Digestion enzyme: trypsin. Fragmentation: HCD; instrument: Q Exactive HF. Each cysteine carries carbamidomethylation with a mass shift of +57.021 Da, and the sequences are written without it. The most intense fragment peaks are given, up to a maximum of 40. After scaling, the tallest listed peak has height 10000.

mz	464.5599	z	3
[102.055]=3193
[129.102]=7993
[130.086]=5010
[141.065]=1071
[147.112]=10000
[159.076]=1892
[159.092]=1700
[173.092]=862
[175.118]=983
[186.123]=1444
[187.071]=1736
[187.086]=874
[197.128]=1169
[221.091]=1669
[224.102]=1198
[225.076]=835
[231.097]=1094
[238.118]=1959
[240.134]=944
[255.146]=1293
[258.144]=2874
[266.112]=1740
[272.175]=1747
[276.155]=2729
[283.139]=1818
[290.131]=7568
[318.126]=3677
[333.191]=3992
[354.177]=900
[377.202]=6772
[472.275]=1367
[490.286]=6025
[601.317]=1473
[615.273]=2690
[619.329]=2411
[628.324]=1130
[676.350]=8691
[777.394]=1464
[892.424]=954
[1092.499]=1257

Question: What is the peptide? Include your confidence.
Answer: NGKAEDTGELTEK
Conf.: 99%

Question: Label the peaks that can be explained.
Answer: 102.055 -> imm. E, 129.102 -> y1-H2O, 130.086 -> y1-NH3, 141.065 -> internal TG-H2O, 147.112 -> y1, 159.076 -> internal TG, 186.123 -> internal GK, 187.071 -> internal GE, 231.097 -> internal TE, 258.144 -> y2-H2O, 276.155 -> y2, 283.139 -> b3-NH3, 354.177 -> b4-NH3, 377.202 -> y3, 472.275 -> y4-H2O, 490.286 -> y4, 601.317 -> y5-H2O, 615.273 -> b6, 619.329 -> y5, 676.350 -> y6, 777.394 -> y7, 892.424 -> y8, 1092.499 -> y10

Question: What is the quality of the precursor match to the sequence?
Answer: +0.2 ppm, based on a calculated m/z of 464.5598.

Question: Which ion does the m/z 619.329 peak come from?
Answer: It is y5 at m/z 619.329: the last 5 residues (ELTEK), charge 1+.